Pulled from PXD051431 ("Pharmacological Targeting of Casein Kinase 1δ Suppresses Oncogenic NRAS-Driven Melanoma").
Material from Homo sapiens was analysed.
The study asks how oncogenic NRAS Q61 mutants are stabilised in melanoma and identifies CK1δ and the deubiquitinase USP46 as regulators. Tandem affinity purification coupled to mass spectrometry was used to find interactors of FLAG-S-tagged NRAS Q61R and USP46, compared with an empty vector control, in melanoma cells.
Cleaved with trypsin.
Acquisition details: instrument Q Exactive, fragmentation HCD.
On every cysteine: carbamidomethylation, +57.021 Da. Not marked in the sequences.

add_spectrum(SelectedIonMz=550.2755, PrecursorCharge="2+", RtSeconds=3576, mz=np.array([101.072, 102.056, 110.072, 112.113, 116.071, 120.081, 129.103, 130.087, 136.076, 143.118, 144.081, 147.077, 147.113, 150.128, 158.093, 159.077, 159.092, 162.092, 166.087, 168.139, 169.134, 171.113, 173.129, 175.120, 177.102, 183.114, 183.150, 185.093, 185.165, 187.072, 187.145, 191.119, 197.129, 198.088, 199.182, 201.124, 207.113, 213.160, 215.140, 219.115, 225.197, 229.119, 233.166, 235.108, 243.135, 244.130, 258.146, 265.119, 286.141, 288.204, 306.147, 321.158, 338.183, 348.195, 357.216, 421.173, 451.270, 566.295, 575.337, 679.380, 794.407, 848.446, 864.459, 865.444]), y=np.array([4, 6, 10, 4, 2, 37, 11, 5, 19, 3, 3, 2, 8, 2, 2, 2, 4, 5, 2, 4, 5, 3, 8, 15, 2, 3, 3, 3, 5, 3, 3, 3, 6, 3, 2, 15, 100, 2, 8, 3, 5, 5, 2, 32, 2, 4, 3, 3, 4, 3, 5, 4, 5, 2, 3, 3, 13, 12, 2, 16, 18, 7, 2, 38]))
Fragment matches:
m/z 175.12: y1
m/z 338.18: y2
m/z 451.27: y3
m/z 566.30: y4
m/z 679.38: y5
m/z 794.41: y6
m/z 865.44: y7
m/z 235.11: b2
m/z 306.15: b3
m/z 421.17: b4
m/z 158.09: y1-NH3
m/z 321.16: y2-NH3
m/z 207.11: a2
m/z 159.08: int. AD-CO
m/z 187.07: int. AD
m/z 191.12: int. FA-CO
m/z 201.12: int. DI-CO
m/z 219.12: int. FA
m/z 229.12: int. DI
m/z 120.08: immonium F
m/z 136.08: immonium Y
Best candidate: SFADIN(deam)LYR (confidence 99%)
Modified residues: deamidation on N6
Formula: C50H74N12O16
Calculated monoisotopic mass: 1098.5346 Da
Precursor error: +1.7 ppm
Share of listed intensity explained: 66%
Bonds covered: 7 of 8
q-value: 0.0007
Organism: Homo sapiens
Precursor neutral mass: 1098.536 Da
Residues the ladder does not order: S1-F2